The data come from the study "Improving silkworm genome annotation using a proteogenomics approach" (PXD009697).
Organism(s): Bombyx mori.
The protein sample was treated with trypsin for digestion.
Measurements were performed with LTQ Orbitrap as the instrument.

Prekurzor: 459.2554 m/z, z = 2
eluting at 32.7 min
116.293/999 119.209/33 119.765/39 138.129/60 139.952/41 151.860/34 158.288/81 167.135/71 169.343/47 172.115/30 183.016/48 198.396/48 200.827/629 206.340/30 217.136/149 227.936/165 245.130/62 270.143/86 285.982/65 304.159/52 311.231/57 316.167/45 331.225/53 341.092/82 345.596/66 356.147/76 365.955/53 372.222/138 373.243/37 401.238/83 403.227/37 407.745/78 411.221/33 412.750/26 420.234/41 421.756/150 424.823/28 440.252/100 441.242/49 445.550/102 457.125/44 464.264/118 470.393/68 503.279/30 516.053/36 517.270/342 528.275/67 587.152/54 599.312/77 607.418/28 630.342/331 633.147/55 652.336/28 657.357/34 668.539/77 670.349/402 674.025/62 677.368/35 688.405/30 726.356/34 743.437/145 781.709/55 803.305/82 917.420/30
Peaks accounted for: 304.159 y2 +Q(+0.98)R | 403.227 y3 +V | 517.270 y4 +N | 743.437 y6 +LI | 372.222 y6(2+) | 401.238 b4 | 270.143 b3-H2O | 726.356 b7-NH3 | 373.243 a4
What it could be:
#1 SSLINVQ(+0.98)R (about even, 60%)
Precursor neutral mass: 916.496 Da